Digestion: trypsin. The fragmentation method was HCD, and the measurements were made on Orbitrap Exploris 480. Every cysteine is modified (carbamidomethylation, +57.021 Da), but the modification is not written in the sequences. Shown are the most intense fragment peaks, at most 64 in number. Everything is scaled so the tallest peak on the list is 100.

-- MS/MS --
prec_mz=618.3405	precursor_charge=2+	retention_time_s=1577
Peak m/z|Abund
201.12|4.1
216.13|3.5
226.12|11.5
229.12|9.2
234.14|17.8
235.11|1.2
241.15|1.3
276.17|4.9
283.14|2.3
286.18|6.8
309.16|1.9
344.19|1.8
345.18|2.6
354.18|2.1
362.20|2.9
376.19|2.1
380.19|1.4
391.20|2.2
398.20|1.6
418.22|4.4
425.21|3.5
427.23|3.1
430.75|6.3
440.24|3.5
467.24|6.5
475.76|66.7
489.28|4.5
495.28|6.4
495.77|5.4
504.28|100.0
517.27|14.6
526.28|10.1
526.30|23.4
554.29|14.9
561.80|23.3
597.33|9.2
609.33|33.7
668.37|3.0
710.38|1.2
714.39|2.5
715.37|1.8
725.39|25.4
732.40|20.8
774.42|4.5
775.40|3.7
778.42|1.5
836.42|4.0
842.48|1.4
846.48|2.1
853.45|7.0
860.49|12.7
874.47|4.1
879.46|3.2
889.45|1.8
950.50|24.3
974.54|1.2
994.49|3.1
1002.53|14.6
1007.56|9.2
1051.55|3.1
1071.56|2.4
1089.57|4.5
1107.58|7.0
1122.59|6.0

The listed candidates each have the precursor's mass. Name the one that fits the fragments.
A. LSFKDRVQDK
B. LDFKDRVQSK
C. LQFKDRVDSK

Option B, LDFKDRVQSK. Matched b and y ions per candidate: 6 for A, 15 for B and 5 for C.

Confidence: 99%
What each peak is: 234.14 y2 +SK, 362.20 y3 +Q, 732.40 y6 +DRV, 860.49 y7 +K, 430.75 y7²⁺, 1007.56 y8 +F, 1122.59 y9 +D, 561.80 y9²⁺, 229.12 b2 +LD, 376.19 b3 +F, 504.28 b4 +K, 775.40 b6 +DR, 874.47 b7 +V, 1002.53 b8 +Q, 1089.57 b9 +S, 216.13 y2-H2O, 344.19 y3-H2O, 345.18 y3-NH3, 714.39 y6-H2O, 715.37 y6-NH3, 842.48 y7-H2O, 495.28 y8-H2O²⁺, 495.77 y8-NH3²⁺, 1071.56 b9-H2O, 201.12 a2, 846.48 a7, 974.54 a8, 609.33 parent-H2O²⁺, 276.17 int(FK), 391.20 int(DFK)